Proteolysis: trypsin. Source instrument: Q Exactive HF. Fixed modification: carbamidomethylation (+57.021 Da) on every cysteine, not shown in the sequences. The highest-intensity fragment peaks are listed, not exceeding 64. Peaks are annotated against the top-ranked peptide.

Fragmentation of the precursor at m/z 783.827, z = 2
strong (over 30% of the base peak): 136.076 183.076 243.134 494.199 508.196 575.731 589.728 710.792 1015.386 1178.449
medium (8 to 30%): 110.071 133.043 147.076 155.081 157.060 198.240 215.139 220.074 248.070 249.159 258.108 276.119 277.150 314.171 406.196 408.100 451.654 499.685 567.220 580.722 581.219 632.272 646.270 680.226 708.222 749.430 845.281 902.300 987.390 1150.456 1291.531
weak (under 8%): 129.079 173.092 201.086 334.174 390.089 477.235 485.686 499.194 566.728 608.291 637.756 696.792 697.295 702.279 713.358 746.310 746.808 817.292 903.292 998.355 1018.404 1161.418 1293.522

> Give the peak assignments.
147.076	y2+
276.119	y3+
248.070	b2+
408.100	b3+
708.222	b5+
845.281	b6+
902.300	b7+
451.654	b7++
1015.386	b8+
508.196	b8++
1178.449	b9+
589.728	b9++
1291.531	b10+
646.270	b10++
710.792	b11++
746.310	b12++
258.108	y3-H2O+
390.089	b3-H2O+
499.194	b8-H2O++
580.722	b9-H2O++
133.043	a1+
220.074	a2+
680.226	a5+
987.390	a8+
1150.456	a9+
173.092	internal EA-CO
183.076	internal EA-H2O
201.086	internal EA
215.139	internal LE-CO
243.134	internal LE
314.171	internal LEA
334.174	internal GLY
406.196	internal YLE
477.235	internal YLEA
110.071	immonium H
136.076	immonium Y
746.808	b12++ isotope

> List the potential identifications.
* CSCYHHGLYLEAG, firm, 99%

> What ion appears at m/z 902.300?
The peak at m/z 902.300 is the ion b7+, which here means the first 7 residues (CSCYHHG), charge 1+.

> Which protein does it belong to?
Mucin-2 (Muc2, Q80Z19), residues 716 to 728.

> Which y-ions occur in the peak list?
y2 and y3.

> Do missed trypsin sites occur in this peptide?
The peptide contains none.